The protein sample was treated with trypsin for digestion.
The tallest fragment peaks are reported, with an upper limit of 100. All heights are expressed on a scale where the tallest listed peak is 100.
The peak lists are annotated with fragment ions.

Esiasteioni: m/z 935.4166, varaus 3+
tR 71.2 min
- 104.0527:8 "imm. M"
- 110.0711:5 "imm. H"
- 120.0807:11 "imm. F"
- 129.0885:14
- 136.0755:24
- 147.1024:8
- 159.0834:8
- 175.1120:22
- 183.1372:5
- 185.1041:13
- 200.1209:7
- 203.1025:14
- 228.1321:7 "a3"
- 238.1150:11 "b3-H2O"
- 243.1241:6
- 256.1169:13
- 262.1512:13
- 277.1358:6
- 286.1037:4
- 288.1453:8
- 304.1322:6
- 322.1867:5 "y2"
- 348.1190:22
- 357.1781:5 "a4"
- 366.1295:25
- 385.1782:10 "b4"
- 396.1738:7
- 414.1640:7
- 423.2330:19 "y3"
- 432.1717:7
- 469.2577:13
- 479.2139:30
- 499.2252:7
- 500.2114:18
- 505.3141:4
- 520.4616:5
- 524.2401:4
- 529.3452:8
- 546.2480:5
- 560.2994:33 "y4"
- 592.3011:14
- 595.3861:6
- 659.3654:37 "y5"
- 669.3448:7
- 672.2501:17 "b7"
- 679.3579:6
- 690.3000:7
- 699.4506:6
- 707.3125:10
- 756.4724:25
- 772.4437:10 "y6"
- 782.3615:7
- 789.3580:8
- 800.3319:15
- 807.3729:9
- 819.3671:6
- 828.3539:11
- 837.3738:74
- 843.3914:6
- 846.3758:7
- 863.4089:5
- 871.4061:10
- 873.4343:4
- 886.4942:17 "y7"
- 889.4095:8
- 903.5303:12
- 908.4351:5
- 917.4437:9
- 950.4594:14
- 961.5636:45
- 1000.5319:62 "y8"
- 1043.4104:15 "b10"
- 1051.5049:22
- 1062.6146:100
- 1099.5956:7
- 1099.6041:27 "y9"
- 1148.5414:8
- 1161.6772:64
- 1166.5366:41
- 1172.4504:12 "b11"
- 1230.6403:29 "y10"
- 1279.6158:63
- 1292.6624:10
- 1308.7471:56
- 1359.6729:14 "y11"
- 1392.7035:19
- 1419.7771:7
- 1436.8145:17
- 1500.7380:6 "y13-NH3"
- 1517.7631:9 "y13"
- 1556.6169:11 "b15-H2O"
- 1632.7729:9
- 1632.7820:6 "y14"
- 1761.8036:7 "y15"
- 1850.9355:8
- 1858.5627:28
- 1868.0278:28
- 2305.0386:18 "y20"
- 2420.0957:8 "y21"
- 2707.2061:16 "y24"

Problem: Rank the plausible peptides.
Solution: PSAEDGDEELEDGTEMVNNIVHTFR (0.99)

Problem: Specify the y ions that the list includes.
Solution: y2, y3, y4, y5, y6, y7, y8, y9, y10, y11, y13, y14, y15, y20, y21 and y24.

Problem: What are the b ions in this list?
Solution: b4, b7, b10 and b11.

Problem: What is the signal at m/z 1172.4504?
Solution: m/z 1172.4504 is assigned as b11, that is, the first 11 residues (PSAEDGDEELE), charge 1+.